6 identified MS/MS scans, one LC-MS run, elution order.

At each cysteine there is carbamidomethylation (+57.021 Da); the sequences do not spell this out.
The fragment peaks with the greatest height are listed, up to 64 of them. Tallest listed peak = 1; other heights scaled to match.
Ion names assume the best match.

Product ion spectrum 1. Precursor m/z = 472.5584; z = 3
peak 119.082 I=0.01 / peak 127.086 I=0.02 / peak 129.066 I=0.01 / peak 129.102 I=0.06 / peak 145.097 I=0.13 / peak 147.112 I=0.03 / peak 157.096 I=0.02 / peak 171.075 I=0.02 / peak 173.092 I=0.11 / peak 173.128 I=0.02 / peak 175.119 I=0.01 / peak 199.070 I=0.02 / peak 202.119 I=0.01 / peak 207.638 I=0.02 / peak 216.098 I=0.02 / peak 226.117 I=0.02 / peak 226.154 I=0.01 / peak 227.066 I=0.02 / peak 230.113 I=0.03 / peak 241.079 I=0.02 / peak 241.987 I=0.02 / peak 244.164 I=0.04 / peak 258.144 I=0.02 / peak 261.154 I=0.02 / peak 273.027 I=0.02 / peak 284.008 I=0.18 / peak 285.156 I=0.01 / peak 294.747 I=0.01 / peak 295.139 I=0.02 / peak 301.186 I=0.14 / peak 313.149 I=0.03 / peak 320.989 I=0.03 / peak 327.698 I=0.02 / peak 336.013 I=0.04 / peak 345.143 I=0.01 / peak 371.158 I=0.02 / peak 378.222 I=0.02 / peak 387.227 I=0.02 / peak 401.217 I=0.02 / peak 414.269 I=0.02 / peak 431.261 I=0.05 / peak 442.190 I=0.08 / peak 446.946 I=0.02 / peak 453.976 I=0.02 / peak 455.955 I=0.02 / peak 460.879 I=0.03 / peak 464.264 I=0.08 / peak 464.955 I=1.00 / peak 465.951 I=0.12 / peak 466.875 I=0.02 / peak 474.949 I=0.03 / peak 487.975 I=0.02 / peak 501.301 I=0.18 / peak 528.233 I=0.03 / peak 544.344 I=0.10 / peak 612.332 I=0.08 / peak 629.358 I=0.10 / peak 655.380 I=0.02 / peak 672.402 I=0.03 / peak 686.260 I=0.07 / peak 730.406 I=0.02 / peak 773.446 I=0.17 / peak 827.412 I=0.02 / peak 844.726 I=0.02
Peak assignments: y1 at 147.112, y2 at 244.164, y3 at 301.186, y4 at 414.269, y4++ at 207.638, y5 at 501.301, y6 at 629.358, y7 at 730.406, b3 at 313.149, b4 at 442.190, b6 at 686.260, y1-H2O at 129.102, y2-H2O at 226.154, y6-NH3 at 612.332, b3-H2O at 295.139, a2 at 157.096, a3 at 285.156, SIG internal at 258.144
Likeliest peptide: PSQEEDTQSIGPK, high
Chemical formula: C58H94N16O25 | Protein match: Cryptochrome-1 (CRY1, Q16526)

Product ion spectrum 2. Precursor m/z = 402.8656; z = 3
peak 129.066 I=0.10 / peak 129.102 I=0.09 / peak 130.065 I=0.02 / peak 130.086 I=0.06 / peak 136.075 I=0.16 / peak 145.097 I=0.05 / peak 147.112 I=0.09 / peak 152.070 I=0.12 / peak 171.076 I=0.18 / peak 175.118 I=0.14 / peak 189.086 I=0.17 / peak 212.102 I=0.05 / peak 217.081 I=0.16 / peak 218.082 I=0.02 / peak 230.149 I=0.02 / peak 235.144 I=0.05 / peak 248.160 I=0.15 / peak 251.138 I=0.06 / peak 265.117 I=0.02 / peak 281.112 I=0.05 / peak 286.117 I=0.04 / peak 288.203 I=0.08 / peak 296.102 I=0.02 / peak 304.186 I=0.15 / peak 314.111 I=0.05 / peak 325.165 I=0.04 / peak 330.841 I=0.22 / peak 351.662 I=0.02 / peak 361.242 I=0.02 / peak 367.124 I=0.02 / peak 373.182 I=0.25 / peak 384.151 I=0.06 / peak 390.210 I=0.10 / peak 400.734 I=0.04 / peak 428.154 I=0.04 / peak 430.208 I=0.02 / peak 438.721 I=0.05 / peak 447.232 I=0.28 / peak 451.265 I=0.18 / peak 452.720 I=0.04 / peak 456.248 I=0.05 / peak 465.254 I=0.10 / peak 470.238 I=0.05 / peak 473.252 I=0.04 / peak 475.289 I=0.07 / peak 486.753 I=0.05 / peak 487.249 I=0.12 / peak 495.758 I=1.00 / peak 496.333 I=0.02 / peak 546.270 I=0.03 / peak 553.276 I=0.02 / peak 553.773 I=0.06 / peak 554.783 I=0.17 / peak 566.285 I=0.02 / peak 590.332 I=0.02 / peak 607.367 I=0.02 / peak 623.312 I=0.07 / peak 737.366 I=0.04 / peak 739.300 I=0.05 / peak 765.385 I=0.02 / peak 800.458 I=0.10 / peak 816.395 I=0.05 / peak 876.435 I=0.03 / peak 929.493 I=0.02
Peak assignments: y1 at 175.118, y4 at 607.367, y4++ at 304.186, y6++ at 390.210, y7++ at 447.232, y8++ at 495.758, y8+++ at 330.841, y9++ at 553.276, b2 at 217.081, y7-NH3 at 876.435, y7-NH3++ at 438.721, y8-H2O++ at 486.753, y8-NH3++ at 487.249, a2 at 189.086, PN internal at 212.102, DPNG internal at 384.151, imm(Y) at 136.075, b2 isotope at 218.082
Likeliest peptide: TDPNGDYIRR, high
Chemical formula: C50H79N17O18 | Protein match: Cryptochrome-1 (CRY1, Q16526)

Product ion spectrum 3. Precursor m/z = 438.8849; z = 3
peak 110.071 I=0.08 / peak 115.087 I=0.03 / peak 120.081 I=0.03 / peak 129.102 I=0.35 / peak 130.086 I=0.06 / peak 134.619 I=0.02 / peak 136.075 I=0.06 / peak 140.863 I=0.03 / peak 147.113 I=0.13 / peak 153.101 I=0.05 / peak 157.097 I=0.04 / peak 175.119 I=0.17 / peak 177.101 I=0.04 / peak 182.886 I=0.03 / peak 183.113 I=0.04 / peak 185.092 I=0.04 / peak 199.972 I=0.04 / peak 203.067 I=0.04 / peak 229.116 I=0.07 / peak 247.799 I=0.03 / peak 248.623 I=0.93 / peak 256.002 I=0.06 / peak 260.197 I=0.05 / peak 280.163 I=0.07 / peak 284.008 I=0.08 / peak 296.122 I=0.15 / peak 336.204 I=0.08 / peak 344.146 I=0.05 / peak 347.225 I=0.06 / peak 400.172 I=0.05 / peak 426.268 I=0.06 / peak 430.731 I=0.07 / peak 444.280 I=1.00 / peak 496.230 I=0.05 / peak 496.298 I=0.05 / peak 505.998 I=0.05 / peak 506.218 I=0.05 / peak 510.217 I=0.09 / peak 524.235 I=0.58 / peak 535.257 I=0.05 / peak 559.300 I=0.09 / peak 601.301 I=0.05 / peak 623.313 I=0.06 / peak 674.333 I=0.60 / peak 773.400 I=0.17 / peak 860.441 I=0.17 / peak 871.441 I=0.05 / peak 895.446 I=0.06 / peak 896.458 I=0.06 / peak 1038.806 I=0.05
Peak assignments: y1 at 147.113, y2 at 260.197, y3 at 347.225, y4 at 444.280, y5 at 559.300, y5++ at 280.163, y6 at 674.333, y7 at 773.400, b2 at 229.116, b3 at 344.146, y1-H2O at 129.102, y1-NH3 at 130.086, y4-H2O at 426.268, y10-NH3++ at 535.257, b5-H2O at 524.235, b6-H2O at 623.313, PS-CO internal at 157.097, PS internal at 185.092
Likeliest peptide: IDDTPVDDPSLK, high
Chemical formula: C56H91N13O23 | Protein match: F-box/LRR-repeat protein 3 (FBXL3, Q9UKT7)

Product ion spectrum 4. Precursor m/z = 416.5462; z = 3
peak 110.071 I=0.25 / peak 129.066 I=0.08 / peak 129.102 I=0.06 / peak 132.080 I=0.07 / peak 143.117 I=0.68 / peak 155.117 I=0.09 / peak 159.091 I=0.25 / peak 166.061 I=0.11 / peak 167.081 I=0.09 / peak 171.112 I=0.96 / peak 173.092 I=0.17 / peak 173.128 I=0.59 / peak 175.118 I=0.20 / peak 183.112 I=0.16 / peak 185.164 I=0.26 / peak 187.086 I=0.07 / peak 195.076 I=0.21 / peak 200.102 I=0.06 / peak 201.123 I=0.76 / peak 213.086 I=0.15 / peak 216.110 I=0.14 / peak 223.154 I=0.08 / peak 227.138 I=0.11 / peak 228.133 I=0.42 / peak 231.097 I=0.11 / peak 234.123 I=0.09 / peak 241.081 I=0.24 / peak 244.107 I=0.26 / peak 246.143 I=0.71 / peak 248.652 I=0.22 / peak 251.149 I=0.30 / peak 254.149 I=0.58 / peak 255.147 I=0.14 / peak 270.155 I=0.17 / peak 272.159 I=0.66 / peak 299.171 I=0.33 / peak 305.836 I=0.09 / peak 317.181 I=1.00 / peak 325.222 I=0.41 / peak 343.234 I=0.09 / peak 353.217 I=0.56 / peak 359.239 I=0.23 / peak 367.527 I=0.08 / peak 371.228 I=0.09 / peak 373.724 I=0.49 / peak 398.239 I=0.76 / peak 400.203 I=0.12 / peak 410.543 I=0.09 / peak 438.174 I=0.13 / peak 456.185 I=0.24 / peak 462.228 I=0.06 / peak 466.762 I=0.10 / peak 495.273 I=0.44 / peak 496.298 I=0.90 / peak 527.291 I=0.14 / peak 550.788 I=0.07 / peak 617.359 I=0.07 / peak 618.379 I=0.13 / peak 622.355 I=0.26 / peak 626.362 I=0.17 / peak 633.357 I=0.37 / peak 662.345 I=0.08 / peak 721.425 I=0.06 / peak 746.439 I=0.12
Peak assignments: y1 at 175.118, y3 at 359.239, y4 at 496.298, y4++ at 248.652, y5 at 633.357, y5++ at 317.181, y6 at 746.439, y6++ at 373.724, y7++ at 466.762, y8++ at 495.273, y9-H2O++ at 550.788, b2-H2O at 241.081, a2 at 231.097, parent-H2O+++ at 410.543, imm(H) at 110.071, imm(W) at 159.091
Likeliest peptide: Q[+0.9840]EGWIHHLAR, high
Chemical formula: C56H82N18O15

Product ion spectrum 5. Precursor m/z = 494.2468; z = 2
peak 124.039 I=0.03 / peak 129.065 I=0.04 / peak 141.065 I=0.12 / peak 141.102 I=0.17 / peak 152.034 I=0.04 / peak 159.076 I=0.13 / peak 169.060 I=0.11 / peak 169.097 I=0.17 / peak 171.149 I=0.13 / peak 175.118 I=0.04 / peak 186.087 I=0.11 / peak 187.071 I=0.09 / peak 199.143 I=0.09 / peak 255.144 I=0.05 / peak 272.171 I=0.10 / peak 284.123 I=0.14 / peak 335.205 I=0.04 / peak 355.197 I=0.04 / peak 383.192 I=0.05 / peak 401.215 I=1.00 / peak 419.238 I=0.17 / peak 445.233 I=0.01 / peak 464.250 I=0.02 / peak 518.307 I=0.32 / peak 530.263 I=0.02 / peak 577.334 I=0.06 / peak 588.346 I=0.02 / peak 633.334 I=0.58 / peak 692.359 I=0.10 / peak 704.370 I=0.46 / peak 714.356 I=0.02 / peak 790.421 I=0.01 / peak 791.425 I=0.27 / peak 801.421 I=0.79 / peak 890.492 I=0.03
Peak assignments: y1 at 175.118, y2 at 272.171, y3 at 419.238, y4 at 518.307, y5 at 633.334, y6 at 704.370, y7 at 801.421, y7++ at 401.215, b2 at 187.071, b3 at 284.123, y2-NH3 at 255.144, b2-H2O at 169.060, a2 at 159.076, PA-CO internal at 141.102, PA internal at 169.097, PADV internal at 383.192, PADVF internal at 530.263
Likeliest peptide: GQ[+0.9840]PADVFPR, high
Chemical formula: C44H66N12O14

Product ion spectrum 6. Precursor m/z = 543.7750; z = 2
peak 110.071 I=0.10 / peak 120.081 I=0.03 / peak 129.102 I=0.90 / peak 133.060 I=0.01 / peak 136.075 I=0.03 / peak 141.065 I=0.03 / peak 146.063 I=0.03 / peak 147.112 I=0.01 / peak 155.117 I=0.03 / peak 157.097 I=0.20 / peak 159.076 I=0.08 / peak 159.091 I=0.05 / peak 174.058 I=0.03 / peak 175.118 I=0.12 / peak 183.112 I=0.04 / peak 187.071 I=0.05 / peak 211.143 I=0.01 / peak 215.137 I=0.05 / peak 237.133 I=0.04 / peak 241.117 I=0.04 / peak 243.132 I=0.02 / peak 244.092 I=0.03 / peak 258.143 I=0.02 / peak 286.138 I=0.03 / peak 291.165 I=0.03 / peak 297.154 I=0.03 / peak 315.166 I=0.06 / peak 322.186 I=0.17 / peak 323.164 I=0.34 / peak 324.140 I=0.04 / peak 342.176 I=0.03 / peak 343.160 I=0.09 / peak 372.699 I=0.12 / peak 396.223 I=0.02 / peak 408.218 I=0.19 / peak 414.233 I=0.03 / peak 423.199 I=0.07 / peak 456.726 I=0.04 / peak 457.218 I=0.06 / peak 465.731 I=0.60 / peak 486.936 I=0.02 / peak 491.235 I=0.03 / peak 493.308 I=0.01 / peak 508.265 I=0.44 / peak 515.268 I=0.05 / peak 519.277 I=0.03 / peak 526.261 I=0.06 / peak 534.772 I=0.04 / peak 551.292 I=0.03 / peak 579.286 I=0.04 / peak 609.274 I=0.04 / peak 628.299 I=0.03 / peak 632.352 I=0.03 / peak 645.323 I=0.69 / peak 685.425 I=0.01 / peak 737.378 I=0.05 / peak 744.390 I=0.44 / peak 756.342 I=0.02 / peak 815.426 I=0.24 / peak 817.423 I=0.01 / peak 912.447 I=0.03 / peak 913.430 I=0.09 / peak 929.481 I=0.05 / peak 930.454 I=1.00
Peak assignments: y1 at 175.118, y2 at 322.186, y3 at 508.265, y4 at 645.323, y4++ at 323.164, y5 at 744.390, y5++ at 372.699, y6 at 815.426, y6++ at 408.218, y7 at 930.454, y7++ at 465.731, y8++ at 515.268, b2 at 157.097, b4 at 343.160, b6 at 579.286, y3-NH3 at 491.235, y4-NH3 at 628.299, y7-NH3 at 913.430, y7-NH3++ at 457.218, a2 at 129.102, a4 at 315.166, a6 at 551.292, parent-H2O++ at 534.772, N[+0.9840]A-CO internal at 159.076, N[+0.9840]A internal at 187.071, VH internal at 237.133, VN[+0.9840]A internal at 286.138, N[+0.9840]AVH internal at 423.199, imm(H) at 110.071, imm(F) at 120.081, imm(W) at 159.091
Likeliest peptide: GVN[+0.9840]AVHWFR, high
Chemical formula: C51H71N15O12 | Protein match: Cryptochrome-1 (CRY1, Q16526)

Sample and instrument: The sample analysed here came from Homo sapiens. Enzyme used for proteolysis: trypsin. MS/MS fragmentation: HCD.